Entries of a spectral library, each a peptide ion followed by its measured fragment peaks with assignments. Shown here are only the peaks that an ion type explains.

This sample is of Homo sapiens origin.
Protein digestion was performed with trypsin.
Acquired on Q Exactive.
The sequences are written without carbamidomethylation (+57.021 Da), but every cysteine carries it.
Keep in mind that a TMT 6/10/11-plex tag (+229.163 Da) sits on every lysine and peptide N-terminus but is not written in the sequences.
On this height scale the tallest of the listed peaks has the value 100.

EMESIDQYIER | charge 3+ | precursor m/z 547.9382
[112.0863, 8] (immonium R-NH3)
[136.0753, 52] (immonium Y)
[158.0918, 13] (y1-NH3)
[175.1184, 98] (y1)
[215.1380, 5] (int(IE-CO))
[230.1694, 42] (cleaved tag)
[243.1334, 8] (int(IE))
[244.0920, 37] (int(DQ))
[249.1589, 17] (int(YI-CO))
[277.1541, 5] (int(YI))
[287.1339, 16] (y2-NH3)
[304.1602, 23] (y2)
[331.2170, 23] (a1)
[359.2114, 86] (b1)
[400.2175, 7] (y3-NH3)
[407.1541, 13] (int(DQY))
[417.2440, 41] (y3)
[462.2568, 16] (a2)
[490.2513, 60] (b2)
[580.3071, 41] (y4)
[591.2991, 40] (a3)
[619.2936, 100] (b3)
[678.3303, 32] (a4)
[688.3154, 54] (b4-H2O)
[690.3589, 9] (y5-H2O)
[691.3386, 24] (y5-NH3)
[706.3254, 85] (b4)
[708.3656, 27] (y5)
[823.3907, 38] (y6)
[934.4354, 15] (b6)
How sure: 99%

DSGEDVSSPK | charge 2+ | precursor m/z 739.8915
[230.1696, 100] (cleaved tag)
[345.1960, 29] (b1)
[376.2757, 23] (y1)
[389.1288, 7] (int(SGED))
[404.2343, 9] (a2)
[432.2297, 14] (b2)
[473.3272, 78] (y2)
[489.2498, 8] (b3)
[560.3600, 15] (y3)
[590.2986, 16] (a4)
[618.2925, 12] (b4)
[647.3929, 17] (y4)
[733.3187, 97] (b5)
[746.4620, 18] (y5)
[832.3889, 20] (b6)
[861.4919, 5] (y6)
[901.4030, 11] (b7-H2O)
[919.4203, 13] (b7)
[978.4573, 11] (a8)
[988.4392, 12] (b8-H2O)
[1006.4536, 7] (b8)
[1047.5527, 8] (y8)
How sure: 99%